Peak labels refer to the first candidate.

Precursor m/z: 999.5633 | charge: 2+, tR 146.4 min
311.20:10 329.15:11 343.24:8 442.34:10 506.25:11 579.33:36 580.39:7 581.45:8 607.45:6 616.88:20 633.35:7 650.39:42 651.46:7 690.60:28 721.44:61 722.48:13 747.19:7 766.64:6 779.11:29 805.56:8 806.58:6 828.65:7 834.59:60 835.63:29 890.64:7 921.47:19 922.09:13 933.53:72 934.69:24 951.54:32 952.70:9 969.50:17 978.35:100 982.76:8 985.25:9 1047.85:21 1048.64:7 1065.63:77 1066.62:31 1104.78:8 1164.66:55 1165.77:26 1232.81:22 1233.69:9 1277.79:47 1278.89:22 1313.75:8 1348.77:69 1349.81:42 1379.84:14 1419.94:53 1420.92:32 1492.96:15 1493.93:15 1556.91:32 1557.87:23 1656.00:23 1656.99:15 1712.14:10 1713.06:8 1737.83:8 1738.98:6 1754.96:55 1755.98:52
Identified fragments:
343.24,y3
506.25,y4
766.64,y6
951.54,y9
1065.63,y10
1164.66,y11
1277.79,y12
1348.77,y13
1419.94,y14
1556.91,y15
779.11,y15++
921.47,y18++
329.15,b3
442.34,b4
579.33,b5
650.39,b6
721.44,b7
834.59,b8
933.53,b9
1104.78,b11
581.45,b12++
1232.81,b13
616.88,b13++
1379.84,b14
690.60,b14++
1492.96,b15
747.19,b15++
1656.00,b16
828.65,b16++
1754.96,b17
311.20,b3-H2O
633.35,b6-NH3
580.39,b5 M+1
651.46,b6 M+1
722.48,b7 M+1
934.69,b9 M+1
952.70,y9 M+1
1066.62,y10 M+1
1165.77,y11 M+1
1233.69,b13 M+1
1278.89,y12 M+1
1349.81,y13 M+1
1420.92,y14 M+1
1493.93,b15 M+1
1557.87,y15 M+1
1656.99,b16 M+1
1755.98,b17 M+1
Peptide matches: {"[+43.0058]-LTALHAALVNGGAFLYVPK": "80%"}

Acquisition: Derived from Bacillus subtilis subsp. subtilis str. 168. Sample conditions: strain: 168 trp+; material: cells; extract: Lys-C digest; method: LTQ Orbitrap Elite, CID. Fragmentation was done with CID. Fragment m/z values are accurate only to about 0.5.